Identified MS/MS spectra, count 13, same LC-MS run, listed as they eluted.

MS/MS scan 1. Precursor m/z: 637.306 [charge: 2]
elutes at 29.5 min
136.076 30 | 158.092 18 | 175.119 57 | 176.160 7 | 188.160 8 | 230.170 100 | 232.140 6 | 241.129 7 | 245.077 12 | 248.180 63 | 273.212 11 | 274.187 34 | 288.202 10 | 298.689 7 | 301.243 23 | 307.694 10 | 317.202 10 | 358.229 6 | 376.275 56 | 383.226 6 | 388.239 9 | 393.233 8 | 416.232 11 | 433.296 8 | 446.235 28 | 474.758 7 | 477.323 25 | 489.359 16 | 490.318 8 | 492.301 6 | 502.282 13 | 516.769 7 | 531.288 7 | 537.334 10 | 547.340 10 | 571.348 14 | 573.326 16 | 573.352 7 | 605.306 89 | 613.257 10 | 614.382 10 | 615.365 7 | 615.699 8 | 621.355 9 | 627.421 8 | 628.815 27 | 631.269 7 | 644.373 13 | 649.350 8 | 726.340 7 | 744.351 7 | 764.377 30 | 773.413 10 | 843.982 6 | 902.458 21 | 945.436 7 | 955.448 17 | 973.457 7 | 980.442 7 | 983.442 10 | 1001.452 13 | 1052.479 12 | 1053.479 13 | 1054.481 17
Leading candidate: (+229.16)-SANFDSTM(+15.99)R
Confidence: fairly confident, 90%
Competing matches: none
Bond coverage: 6 of 8
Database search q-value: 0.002
Protein match: No-mechanoreceptor potential A long isoform (nompA, Q9BMD5)
Position in protein: 195-203
Identified fragments: 230.170 -> whole tag, 605.306 -> parent-CH4SO++, 175.119 -> y1+, 764.377 -> b5+, 446.235 -> y4-CH4SO+, 158.092 -> y1-NH3+, 502.282 -> b3+, 317.202 -> b1+, 388.239 -> b2+, 621.355 -> a4+, 649.350 -> b4+

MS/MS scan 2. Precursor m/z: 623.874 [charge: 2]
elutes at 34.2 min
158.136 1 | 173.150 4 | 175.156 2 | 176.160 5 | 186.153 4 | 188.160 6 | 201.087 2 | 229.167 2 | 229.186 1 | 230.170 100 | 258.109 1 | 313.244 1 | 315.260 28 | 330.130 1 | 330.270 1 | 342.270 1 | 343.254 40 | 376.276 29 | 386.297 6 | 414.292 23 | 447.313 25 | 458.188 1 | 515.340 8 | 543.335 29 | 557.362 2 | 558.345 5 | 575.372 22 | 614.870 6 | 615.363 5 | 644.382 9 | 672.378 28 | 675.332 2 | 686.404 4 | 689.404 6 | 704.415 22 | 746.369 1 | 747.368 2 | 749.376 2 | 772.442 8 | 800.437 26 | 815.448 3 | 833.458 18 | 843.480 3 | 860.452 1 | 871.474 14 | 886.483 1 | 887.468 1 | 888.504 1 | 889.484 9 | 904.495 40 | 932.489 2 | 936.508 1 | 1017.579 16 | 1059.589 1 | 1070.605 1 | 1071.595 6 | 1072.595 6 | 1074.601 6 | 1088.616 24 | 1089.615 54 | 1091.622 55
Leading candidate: (+229.16)-LAEEQAK(+229.16)
Confidence: confident, 99%
Competing matches: none
Bond coverage: 6 of 6
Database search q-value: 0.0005
Identified fragments: 230.170 -> whole tag, 904.495 -> y6+, 343.254 -> b1+, 376.276 -> y1+, 543.335 -> b3+, 315.260 -> a1+, 672.378 -> b4+, 800.437 -> b5+, 447.313 -> y2+, 414.292 -> b2+, 704.415 -> y4+, 575.372 -> y3+, 833.458 -> y5+, 871.474 -> b6+, 644.382 -> a4+, 772.442 -> a5+, 515.340 -> a3+, 614.870 -> parent-H2O++, 386.297 -> a2+, 558.345 -> y3-NH3+, 615.363 -> parent-NH3++, 686.404 -> y4-H2O+, 843.480 -> a6+, 815.448 -> y5-H2O+, 201.087 -> internal AE, 557.362 -> y3-H2O+, 458.188 -> internal AEEQ, 330.130 -> internal AEE, 258.109 -> internal EQ, 887.468 -> y6-NH3+, 886.483 -> y6-H2O+

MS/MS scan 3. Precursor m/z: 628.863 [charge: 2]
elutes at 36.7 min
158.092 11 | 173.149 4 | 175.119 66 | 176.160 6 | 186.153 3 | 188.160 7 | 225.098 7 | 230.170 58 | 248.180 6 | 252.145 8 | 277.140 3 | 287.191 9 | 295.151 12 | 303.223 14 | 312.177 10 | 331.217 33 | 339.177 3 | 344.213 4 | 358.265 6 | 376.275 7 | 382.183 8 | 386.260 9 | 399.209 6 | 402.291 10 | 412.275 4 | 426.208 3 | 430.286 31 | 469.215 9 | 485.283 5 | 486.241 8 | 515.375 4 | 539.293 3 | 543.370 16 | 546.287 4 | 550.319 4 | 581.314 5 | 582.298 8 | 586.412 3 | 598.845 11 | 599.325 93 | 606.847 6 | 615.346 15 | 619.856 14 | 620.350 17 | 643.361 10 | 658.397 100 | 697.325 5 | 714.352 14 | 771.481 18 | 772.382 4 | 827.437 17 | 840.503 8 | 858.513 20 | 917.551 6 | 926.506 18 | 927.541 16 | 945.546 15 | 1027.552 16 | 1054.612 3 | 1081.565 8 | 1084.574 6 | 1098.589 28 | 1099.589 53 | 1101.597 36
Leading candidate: (+229.16)-TVIDISSHR
Confidence: confident, 99%
Competing matches: none
Bond coverage: 8 of 8
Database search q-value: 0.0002
Protein match: Paramyosin, long form (Prm, P35415)
Position in protein: 198-206
Identified fragments: 658.397 -> b4+, 599.325 -> y5+, 175.119 -> y1+, 230.170 -> whole tag, 331.217 -> b1+, 430.286 -> b2+, 858.513 -> b6+, 771.481 -> b5+, 926.506 -> y8+, 827.437 -> y7+, 620.350 -> parent-NH3++, 927.541 -> b7-H2O+, 543.370 -> b3+, 945.546 -> b7+, 619.856 -> parent-H2O++, 303.223 -> a1+, 714.352 -> y6+, 295.151 -> y2-NH3+, 158.092 -> y1-NH3+, 312.177 -> y2+, 402.291 -> a2+, 469.215 -> y4-NH3+, 582.298 -> y5-NH3+, 486.241 -> y4+, 382.183 -> y3-NH3+, 840.503 -> b6-H2O+, 225.098 -> internal SH, 399.209 -> y3+, 917.551 -> a7+, 581.314 -> y5-H2O+, 697.325 -> y6-NH3+, 515.375 -> a3+, 412.275 -> b2-H2O+

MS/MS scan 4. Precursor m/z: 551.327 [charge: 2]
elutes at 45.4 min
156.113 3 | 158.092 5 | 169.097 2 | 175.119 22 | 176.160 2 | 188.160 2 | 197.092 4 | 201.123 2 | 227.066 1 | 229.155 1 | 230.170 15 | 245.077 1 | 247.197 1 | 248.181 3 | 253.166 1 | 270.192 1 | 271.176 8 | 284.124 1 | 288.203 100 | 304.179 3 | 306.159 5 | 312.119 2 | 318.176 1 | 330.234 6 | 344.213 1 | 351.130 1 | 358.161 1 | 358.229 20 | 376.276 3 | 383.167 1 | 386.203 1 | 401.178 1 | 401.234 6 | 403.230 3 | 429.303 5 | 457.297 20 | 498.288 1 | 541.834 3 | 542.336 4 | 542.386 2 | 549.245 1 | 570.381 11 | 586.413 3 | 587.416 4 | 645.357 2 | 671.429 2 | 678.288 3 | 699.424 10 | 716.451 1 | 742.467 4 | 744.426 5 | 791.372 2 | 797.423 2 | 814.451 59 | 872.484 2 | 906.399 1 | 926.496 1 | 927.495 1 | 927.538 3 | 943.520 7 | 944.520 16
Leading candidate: (+229.16)-QVIEDLR
Confidence: confident, 99%
Competing matches: none
Bond coverage: 6 of 6
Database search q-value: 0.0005
Protein match: Tiggrin (Tig, Q9VMD9)
Position in protein: 1200-1206
Identified fragments: 288.203 -> y2+, 814.451 -> b5+, 175.119 -> y1+, 358.229 -> b1+, 457.297 -> b2+, 230.170 -> whole tag, 570.381 -> b3+, 699.424 -> b4+, 271.176 -> y2-NH3+, 330.234 -> a1+, 158.092 -> y1-NH3+, 744.426 -> y6+, 429.303 -> a2+, 403.230 -> y3+, 927.538 -> b6+, 645.357 -> y5+, 797.423 -> b5-NH3+, 671.429 -> a4+, 542.386 -> a3+, 386.203 -> y3-NH3+, 358.161 -> internal IED, 227.066 -> internal ED-H2O, 270.192 -> y2-H2O+, 245.077 -> internal ED

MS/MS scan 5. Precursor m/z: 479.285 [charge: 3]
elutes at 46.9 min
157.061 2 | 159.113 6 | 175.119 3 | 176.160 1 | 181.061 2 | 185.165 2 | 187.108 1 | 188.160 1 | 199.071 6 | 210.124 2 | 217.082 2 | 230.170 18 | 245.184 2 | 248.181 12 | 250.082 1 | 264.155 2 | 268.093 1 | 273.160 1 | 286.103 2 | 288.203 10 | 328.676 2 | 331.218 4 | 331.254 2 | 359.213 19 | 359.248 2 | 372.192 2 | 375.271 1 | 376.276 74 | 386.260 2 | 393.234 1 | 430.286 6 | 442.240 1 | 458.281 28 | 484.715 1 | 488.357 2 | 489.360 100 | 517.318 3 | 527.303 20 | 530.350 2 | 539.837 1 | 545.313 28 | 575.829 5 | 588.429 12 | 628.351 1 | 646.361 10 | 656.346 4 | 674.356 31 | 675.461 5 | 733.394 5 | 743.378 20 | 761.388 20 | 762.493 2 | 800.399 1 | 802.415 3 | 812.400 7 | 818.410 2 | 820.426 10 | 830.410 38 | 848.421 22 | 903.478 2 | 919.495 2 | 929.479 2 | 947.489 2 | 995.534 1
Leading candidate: (+229.16)-EVSESSVLK(+229.16)
Confidence: confident, 99%
Competing matches: none
Bond coverage: 8 of 8
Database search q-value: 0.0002
Protein match: SAXO downstream of blistered (Sdb, A1Z9M5)
Position in protein: 349-357
Identified fragments: 489.360 -> y2+, 376.276 -> y1+, 830.410 -> b6-H2O+, 674.356 -> b4+, 545.313 -> b3+, 458.281 -> b2+, 848.421 -> b6+, 527.303 -> b3-H2O+, 761.388 -> b5+, 743.378 -> b5-H2O+, 359.213 -> b1+, 230.170 -> whole tag, 588.429 -> y3+, 820.426 -> a6+, 646.361 -> a4+, 430.286 -> a2+, 199.071 -> internal SE-H2O, 159.113 -> internal VS-CO, 675.461 -> y4+, 733.394 -> a5+, 656.346 -> b4-H2O+, 331.218 -> a1+, 517.318 -> a3+, 929.479 -> b7-H2O+, 947.489 -> b7+, 762.493 -> y5+, 359.248 -> y1-NH3+, 217.082 -> internal SE, 919.495 -> a7+, 245.184 -> y2++, 187.108 -> internal VS

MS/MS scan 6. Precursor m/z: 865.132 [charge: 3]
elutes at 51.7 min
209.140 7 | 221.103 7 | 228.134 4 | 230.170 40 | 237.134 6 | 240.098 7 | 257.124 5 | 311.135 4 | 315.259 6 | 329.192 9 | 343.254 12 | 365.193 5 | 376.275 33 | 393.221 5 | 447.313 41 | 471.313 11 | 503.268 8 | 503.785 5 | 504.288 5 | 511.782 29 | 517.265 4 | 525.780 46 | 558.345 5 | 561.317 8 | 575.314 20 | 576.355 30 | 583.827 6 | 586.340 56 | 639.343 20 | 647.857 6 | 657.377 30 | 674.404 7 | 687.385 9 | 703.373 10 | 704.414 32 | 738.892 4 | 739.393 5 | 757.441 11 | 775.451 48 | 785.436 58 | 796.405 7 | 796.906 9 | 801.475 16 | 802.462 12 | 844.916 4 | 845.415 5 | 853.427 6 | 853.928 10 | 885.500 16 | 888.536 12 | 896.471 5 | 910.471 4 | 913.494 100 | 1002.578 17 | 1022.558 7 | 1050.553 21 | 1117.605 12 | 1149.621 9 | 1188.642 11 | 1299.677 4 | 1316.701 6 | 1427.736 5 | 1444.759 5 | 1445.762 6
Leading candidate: (+229.16)-LQDAQQHVQQADNLAQEAK(+229.16)
Confidence: confident, 99%
Competing matches: none
Bond coverage: 18 of 18
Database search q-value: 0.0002
Protein match: Muscle-specific protein 300 kDa (Msp300, M9MRD1)
Position in protein: 11786-11804
Identified fragments: 913.494 -> b6+, 785.436 -> b5+, 586.340 -> b3+, 775.451 -> y5+, 525.780 -> b7++, 447.313 -> y2+, 230.170 -> whole tag, 376.275 -> y1+, 704.414 -> y4+, 657.377 -> b4+, 576.355 -> y3+, 1050.553 -> b7+, 575.314 -> b8++, 639.343 -> b9++, 1002.578 -> y7+, 885.500 -> a6+, 888.536 -> y6+, 1117.605 -> y8+, 343.254 -> b1+, 471.313 -> b2+, 1188.642 -> y9+, 757.441 -> y5-H2O+, 853.928 -> b13++ iso1, 703.373 -> b10++, 796.906 -> b12++ iso1, 687.385 -> y4-NH3+, 1149.621 -> b8+, 796.405 -> b12++, 1022.558 -> a7+, 209.140 -> internal HV-CO, 853.427 -> b13++, 237.134 -> internal HV, 1316.701 -> y10+, 1445.762 -> y11+ iso1, 315.259 -> a1+, 257.124 -> internal QQ, 845.415 -> b13-NH3++ iso1, 1427.736 -> y11-NH3+, 1444.759 -> y11+, 558.345 -> a3+, 896.471 -> b6-NH3+, 739.393 -> b11++ iso1, 365.193 -> internal QHV, 1299.677 -> y10-NH3+, 517.265 -> b7-NH3++, 228.134 -> internal VQ, 738.892 -> b11++, 844.916 -> b13-NH3++

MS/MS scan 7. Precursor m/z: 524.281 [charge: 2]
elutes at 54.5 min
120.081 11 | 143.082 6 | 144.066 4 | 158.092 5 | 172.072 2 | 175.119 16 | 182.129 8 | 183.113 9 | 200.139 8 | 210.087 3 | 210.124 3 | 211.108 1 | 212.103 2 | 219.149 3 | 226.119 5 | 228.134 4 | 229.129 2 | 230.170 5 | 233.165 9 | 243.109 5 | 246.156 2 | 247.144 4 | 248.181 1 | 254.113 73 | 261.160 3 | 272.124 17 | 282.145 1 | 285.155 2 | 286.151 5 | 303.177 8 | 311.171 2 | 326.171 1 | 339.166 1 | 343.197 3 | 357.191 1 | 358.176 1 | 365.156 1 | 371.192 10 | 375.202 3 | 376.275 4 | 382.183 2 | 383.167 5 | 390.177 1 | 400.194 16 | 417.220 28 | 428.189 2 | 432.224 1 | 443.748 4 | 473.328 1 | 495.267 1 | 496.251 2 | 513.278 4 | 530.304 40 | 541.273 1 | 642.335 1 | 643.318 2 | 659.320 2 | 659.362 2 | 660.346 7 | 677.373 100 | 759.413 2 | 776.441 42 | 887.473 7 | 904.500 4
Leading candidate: (+42.01)-TQVFINGAR
Confidence: confident, 99%
Competing matches: none
Bond coverage: 8 of 8
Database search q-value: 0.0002
Protein match: Cytidine deaminase (Dmel\CG8360, Q9VLR3)
Position in protein: 2-10
Identified fragments: 677.373 -> y6+, 254.113 -> b2-H2O+, 776.441 -> y7+, 530.304 -> y5+, 417.220 -> y4+, 272.124 -> b2+, 400.194 -> y4-NH3+, 175.119 -> y1+, 120.081 -> imm(F), 371.192 -> b3+, 233.165 -> internal FI-CO, 303.177 -> y3+, 200.139 -> internal QV-CO, 887.473 -> y8-NH3+, 660.346 -> y6-NH3+, 286.151 -> y3-NH3+, 158.092 -> y1-NH3+, 243.109 -> internal NGA, 144.066 -> b1+, 904.500 -> y8+, 513.278 -> y5-NH3+, 228.134 -> internal QV, 247.144 -> internal VF, 261.160 -> internal FI, 375.202 -> internal QVF, 343.197 -> a3+, 219.149 -> internal VF-CO, 229.129 -> y2-NH3+, 172.072 -> internal NG, 246.156 -> y2+, 285.155 -> internal ING, 759.413 -> y7-NH3+, 432.224 -> internal FING

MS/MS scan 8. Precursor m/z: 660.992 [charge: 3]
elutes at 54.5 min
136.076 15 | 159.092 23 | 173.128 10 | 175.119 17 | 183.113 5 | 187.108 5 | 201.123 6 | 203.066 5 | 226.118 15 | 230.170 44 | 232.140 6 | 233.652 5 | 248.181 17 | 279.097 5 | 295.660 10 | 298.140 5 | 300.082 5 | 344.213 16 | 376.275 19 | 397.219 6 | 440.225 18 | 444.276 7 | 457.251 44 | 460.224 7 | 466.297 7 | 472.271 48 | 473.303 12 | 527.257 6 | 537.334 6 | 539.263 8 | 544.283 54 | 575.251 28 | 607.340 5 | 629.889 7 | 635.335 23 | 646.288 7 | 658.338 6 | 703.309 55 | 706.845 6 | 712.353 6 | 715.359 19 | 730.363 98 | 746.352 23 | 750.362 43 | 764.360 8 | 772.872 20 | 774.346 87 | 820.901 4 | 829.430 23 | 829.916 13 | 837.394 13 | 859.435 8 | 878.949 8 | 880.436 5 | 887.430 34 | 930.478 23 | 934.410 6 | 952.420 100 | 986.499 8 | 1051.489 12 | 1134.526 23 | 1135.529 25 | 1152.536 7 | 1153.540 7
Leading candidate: (+229.16)-NQYDSDVTVWSPQGR
Confidence: confident, 99%
Competing matches: none
Bond coverage: 13 of 14
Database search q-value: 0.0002
Protein match: Proteasome subunit alpha type-1 (Prosalpha6, P12881)
Position in protein: 4-18
Identified fragments: 952.420 -> b6+, 730.363 -> y6+, 544.283 -> y5+, 472.271 -> b2+, 457.251 -> y4+, 230.170 -> whole tag, 750.362 -> b4+, 1135.529 -> b8-H2O+ iso1, 930.478 -> y8+, 746.352 -> y13-H2O++, 159.092 -> imm(W), 1134.526 -> b8-H2O+, 635.335 -> b3+, 829.430 -> y7+, 440.225 -> y4-NH3+, 175.119 -> y1+, 344.213 -> b1+, 226.118 -> internal PQ, 136.076 -> imm(Y), 837.394 -> b5+, 1051.489 -> b7+, 173.128 -> internal VT-CO, 1153.540 -> b8+ iso1, 1152.536 -> b8+, 444.276 -> a2+, 201.123 -> internal VT, 934.410 -> b6-H2O+, 232.140 -> y2+, 712.353 -> y6-H2O+, 527.257 -> y5-NH3+, 183.113 -> internal VT-H2O, 279.097 -> internal YD, 607.340 -> a3+, 203.066 -> internal DS

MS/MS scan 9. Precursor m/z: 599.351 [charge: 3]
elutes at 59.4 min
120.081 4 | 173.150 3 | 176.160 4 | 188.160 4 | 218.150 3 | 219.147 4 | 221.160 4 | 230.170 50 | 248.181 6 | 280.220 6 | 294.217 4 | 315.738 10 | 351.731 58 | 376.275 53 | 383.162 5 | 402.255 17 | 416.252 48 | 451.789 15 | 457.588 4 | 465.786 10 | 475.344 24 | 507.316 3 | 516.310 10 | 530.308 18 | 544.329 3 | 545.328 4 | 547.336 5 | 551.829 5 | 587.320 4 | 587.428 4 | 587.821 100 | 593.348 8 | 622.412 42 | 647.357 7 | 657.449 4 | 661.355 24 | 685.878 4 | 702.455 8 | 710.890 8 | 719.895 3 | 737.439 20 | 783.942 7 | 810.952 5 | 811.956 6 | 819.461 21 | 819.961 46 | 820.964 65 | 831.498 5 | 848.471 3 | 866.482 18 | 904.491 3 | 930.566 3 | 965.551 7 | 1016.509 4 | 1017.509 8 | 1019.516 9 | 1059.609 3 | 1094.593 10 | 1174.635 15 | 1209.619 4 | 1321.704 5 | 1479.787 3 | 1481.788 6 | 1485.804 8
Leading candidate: (+229.16)-K(+229.16)DEVEDFVK(+229.16)
Confidence: confident, 99%
Competing matches: none
Bond coverage: 8 of 8
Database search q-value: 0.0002
Protein match: Titin (sls, Q9I7U4)
Position in protein: 14097-14105
Identified fragments: 587.821 -> b6++, 351.731 -> b2++, 376.275 -> y1+, 230.170 -> whole tag, 416.252 -> b3++, 622.412 -> y3+, 475.344 -> y2+, 661.355 -> b7++, 737.439 -> y4+, 530.308 -> b5++, 866.482 -> y5+, 1174.635 -> b6+, 1094.593 -> y7+, 465.786 -> b4++, 593.348 -> parent-H2O+++, 710.890 -> b8++, 702.455 -> b2+, 965.551 -> y6+, 1321.704 -> b7+, 831.498 -> b3+, 1209.619 -> y8+, 120.081 -> imm(F), 294.217 -> b1++, 587.428 -> b1+, 930.566 -> b4+, 1059.609 -> b5+, 848.471 -> y5-H2O+

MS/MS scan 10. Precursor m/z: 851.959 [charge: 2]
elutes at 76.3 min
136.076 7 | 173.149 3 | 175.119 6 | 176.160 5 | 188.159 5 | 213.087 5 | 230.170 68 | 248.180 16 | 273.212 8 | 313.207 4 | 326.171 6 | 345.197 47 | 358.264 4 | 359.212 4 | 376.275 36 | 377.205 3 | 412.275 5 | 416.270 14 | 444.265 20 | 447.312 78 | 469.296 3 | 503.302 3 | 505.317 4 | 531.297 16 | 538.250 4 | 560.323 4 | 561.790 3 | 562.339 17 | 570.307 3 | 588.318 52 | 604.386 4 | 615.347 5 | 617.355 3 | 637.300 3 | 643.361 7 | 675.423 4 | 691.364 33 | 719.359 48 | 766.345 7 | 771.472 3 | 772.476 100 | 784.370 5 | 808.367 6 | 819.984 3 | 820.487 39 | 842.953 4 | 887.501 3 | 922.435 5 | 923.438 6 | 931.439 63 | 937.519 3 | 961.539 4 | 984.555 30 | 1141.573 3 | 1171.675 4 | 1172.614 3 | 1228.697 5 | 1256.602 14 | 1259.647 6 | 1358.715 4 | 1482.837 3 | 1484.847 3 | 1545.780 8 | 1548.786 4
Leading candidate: (+229.16)-DVSGMPDPLDAK(+229.16)
Confidence: confident, 99%
Competing matches: none
Bond coverage: 11 of 11
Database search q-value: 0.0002
Protein match: Sodium chloride cotransporter 69, isoform E (Ncc69, M9PI37)
Position in protein: 955-966
Identified fragments: 772.476 -> y5+, 447.312 -> y2+, 230.170 -> whole tag, 931.439 -> b7+, 588.318 -> b4+, 719.359 -> b5+, 345.197 -> b1+, 376.275 -> y1+, 691.364 -> a5+, 984.555 -> y7+, 444.265 -> b2+, 562.339 -> y3+, 531.297 -> b3+, 416.270 -> a2+, 1256.602 -> b10+, 326.171 -> internal DPL, 1259.647 -> y10+, 213.087 -> internal PD, 675.423 -> y4+, 560.323 -> a4+, 842.953 -> parent-H2O++, 358.264 -> y1-H2O+, 1358.715 -> y11+, 538.250 -> internal PDPLD, 570.307 -> b4-H2O+, 1141.573 -> b9+, 1172.614 -> y9+, 503.302 -> a3+, 887.501 -> y6+

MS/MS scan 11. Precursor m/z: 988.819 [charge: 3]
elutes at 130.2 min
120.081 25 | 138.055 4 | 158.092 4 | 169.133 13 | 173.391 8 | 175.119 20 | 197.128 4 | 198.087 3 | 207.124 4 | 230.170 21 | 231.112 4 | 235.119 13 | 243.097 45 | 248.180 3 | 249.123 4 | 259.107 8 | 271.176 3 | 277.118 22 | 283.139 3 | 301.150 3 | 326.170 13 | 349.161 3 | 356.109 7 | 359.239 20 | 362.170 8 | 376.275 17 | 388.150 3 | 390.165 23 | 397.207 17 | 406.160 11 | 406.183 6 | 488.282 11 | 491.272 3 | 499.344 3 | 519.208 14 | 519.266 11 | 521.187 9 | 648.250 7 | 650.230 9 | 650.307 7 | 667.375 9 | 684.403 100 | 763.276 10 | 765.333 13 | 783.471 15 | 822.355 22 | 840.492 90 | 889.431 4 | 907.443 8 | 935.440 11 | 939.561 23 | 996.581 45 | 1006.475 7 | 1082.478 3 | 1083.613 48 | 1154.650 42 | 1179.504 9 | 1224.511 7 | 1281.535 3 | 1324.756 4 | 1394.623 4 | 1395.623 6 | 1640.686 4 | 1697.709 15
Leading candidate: (+42.01)-AEFEEDLPHNGLMDGIASGVGVPVEALR
Confidence: confident, 99%
Competing matches: none
Bond coverage: 20 of 27
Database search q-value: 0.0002
Protein match: Lysophospholipid acyltransferase 5 (nes, Q9VVX5)
Position in protein: 2-29
Identified fragments: 684.403 -> y6+, 840.492 -> y8+, 1083.613 -> y11+, 243.097 -> b2+, 996.581 -> y10+, 1154.650 -> y12+, 120.081 -> imm(F), 390.165 -> b3+, 939.561 -> y9+, 277.118 -> internal EF, 175.119 -> y1+, 359.239 -> y3+, 397.207 -> internal PVEA, 783.471 -> y7+, 1697.709 -> b15+, 519.208 -> b4+, 235.119 -> internal PH, 326.170 -> internal DLP, 169.133 -> internal VP-CO, 406.160 -> internal EFE, 488.282 -> y4+, 519.266 -> internal PHNGL, 763.276 -> b6+, 521.187 -> internal FEED, 667.375 -> y6-NH3+, 259.107 -> internal EF-H2O, 362.170 -> a3+, 650.307 -> internal PHNGLM, 648.250 -> b5+, 1224.511 -> b10+, 406.183 -> internal PHNG, 197.128 -> internal VP, 1324.756 -> y14+, 207.124 -> internal PH-CO, 158.092 -> y1-NH3+, 249.123 -> internal EF-CO, 1640.686 -> b14+, 1394.623 -> b12+, 1281.535 -> b11+, 1082.478 -> b21-H2O++, 349.161 -> internal PHN, 271.176 -> y2-NH3+, 388.150 -> internal EFE-H2O, 301.150 -> internal SGVG

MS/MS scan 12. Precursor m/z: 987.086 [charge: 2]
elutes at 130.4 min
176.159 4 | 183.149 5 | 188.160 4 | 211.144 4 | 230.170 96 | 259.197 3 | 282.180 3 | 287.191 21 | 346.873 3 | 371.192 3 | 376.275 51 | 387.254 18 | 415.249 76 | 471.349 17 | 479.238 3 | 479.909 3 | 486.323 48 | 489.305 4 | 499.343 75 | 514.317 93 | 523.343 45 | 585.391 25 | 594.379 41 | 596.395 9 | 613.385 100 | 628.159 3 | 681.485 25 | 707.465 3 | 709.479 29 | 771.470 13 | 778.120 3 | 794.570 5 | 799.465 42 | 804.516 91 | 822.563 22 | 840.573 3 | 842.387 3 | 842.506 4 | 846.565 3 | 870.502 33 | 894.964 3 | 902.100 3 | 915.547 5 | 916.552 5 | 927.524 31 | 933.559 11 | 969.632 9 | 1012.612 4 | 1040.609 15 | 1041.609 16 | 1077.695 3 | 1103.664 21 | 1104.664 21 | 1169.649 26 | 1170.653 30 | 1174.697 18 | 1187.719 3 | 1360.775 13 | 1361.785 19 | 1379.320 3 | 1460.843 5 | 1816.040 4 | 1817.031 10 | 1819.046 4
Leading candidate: (+229.16)-GQVVWAGLEPLAFK(+229.16)
Confidence: confident, 99%
Competing matches: none
Bond coverage: 13 of 13
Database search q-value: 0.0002
Identified fragments: 613.385 -> b4+, 230.170 -> whole tag, 514.317 -> b3+, 804.516 -> y5+, 415.249 -> b2+, 376.275 -> y1+, 486.323 -> a3+, 523.343 -> y2+, 799.465 -> b5+, 594.379 -> y3+, 870.502 -> b6+, 927.524 -> b7+, 1170.653 -> b9+ iso1, 1169.649 -> b9+, 585.391 -> a4+, 287.191 -> b1+, 1103.664 -> y8+, 1104.664 -> y8+ iso1, 1361.785 -> b11-H2O+, 1174.697 -> y9+, 387.254 -> a2+, 1041.609 -> b8+ iso1, 1040.609 -> b8+, 771.470 -> a5+, 1360.775 -> y10+, 933.559 -> y6+, 916.552 -> y6-H2O+ iso1, 183.149 -> internal PL-CO, 915.547 -> y6-H2O+, 211.144 -> internal PL, 842.506 -> a6+, 1012.612 -> a8+, 707.465 -> y4+, 259.197 -> a1+, 282.180 -> internal PLA, 371.192 -> internal AGLE

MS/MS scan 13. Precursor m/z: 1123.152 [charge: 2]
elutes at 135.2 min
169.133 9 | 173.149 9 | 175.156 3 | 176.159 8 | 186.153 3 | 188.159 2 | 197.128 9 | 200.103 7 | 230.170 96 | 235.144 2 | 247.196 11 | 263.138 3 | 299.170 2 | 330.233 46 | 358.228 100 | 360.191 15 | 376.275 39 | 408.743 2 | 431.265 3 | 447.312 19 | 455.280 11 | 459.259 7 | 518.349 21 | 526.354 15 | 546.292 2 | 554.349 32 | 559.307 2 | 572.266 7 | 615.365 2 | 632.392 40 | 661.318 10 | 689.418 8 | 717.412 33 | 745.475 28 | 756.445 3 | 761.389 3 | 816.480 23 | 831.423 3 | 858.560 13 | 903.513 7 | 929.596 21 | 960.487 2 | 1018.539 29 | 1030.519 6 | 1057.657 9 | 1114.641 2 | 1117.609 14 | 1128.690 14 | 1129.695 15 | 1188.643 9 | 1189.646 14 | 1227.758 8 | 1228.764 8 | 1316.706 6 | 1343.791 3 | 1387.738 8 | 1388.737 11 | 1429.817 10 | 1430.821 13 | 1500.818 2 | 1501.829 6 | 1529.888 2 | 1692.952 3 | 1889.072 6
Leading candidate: (+229.16)-QPVYVSDVAQAIINAAK(+229.16)
Confidence: confident, 99%
Competing matches: none
Bond coverage: 16 of 16
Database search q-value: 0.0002
Identified fragments: 358.228 -> b1+, 230.170 -> whole tag, 330.233 -> a1+, 632.392 -> y4+, 376.275 -> y1+, 717.412 -> b4+, 554.349 -> b3+, 1018.539 -> b7+, 745.475 -> y5+, 816.480 -> b5+, 929.596 -> y7+, 518.349 -> y3+, 447.312 -> y2+, 526.354 -> a3+, 360.191 -> internal PVY, 1129.695 -> y9+ iso1, 1128.690 -> y9+, 1117.609 -> b8+, 858.560 -> y6+, 1430.821 -> y12+ iso1, 455.280 -> b2+, 1388.737 -> b11+ iso1, 1429.817 -> y12+, 661.318 -> internal PVYVSD, 1057.657 -> y8+, 197.128 -> internal PV, 169.133 -> internal PV-CO, 1188.643 -> b9+, 1387.738 -> b11+, 1228.764 -> y10+ iso1, 1227.758 -> y10+, 689.418 -> a4+, 200.103 -> internal AQ, 903.513 -> b6+, 459.259 -> internal PVYV, 1316.706 -> b10+, 263.138 -> internal VY, 1500.818 -> b12+, 235.144 -> internal VY-CO, 615.365 -> y4-NH3+, 1114.641 -> parent-NH3++, 299.170 -> internal VAQ, 546.292 -> internal PVYVS

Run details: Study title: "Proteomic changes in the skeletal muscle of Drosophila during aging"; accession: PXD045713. Sample from Drosophila melanogaster. Sample conditions: run type: fraction series; strain: w1118; material: thorax (skeletal muscle), male; mixed conditions: age 1 week and 8 weeks; fraction: 9. Digested with trypsin. Recorded with HCD fragmentation (instrument: Orbitrap Fusion).